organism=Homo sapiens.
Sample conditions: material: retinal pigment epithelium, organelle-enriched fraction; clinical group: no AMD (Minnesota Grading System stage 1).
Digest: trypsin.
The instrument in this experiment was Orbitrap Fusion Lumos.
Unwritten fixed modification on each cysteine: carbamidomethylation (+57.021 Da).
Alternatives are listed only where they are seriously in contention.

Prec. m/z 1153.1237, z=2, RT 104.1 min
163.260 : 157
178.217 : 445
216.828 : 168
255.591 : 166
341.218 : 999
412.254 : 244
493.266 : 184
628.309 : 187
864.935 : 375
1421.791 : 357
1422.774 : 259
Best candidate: AAVAWEAGKPLSIEEIEVAPPK
Match probability: 60%
Ion assignments: 341.218 y3, 412.254 y4, 628.309 b6, 1421.791 y13